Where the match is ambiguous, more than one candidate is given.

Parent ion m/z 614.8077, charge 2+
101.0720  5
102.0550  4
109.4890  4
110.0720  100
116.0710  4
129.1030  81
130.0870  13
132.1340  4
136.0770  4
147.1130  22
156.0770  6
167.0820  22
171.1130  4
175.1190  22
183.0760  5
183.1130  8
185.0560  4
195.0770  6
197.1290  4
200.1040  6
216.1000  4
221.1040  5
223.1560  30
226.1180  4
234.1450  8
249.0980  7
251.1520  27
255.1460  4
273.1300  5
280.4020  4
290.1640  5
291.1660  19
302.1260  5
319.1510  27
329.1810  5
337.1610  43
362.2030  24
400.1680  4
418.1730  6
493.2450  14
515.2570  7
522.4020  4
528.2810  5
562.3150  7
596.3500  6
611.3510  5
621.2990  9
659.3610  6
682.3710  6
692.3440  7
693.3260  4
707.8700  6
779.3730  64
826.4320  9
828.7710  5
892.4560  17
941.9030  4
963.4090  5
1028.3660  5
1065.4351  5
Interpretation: AQHISAGAMAGSK, probability 0.99
Elemental formula: C50H85N17O17S; Calculated monoisotopic mass: 1227.6030 Da; Precursor error: -1.8 ppm; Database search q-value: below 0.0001; Source protein: Thioesterase domain-containing protein (NCU00584, Q7SI66); Residues: 167-179; Taxon: Neurospora crassa; Neutral mass: 1227.601 Da
Peak identities: 101.0720 is imm(Q), 110.0720 is imm(H), 129.1030 is y1-H2O, 130.0870 is y1-NH3, 147.1130 is y1, 183.0760 is b2-NH3, 200.1040 is b2, 216.1000 is internal-SAG, 223.1560 is internal-HI-CO, 234.1450 is y2, 251.1520 is internal-HI, 291.1660 is y3, 319.1510 is b3-H2O, 329.1810 is internal-ISAG, 337.1610 is b3, 362.2030 is y4, 493.2450 is y5, 515.2570 is y11 2+, 621.2990 is y7, 692.3440 is y8, 779.3730 is y9, 892.4560 is y10

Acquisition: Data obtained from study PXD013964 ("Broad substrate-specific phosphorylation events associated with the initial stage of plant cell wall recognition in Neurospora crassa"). Organism: Neurospora crassa. Conditions of this sample: strain: FGSC 2489; genotype: wild type; medium: Vogel's salts, pre-grown on 2% sucrose; treatment: D-galacturonic acid + L-rhamnose; dose: 1 mM each; time: 2 minute. The digest was prepared with trypsin. Mass spectrometer: Q Exactive.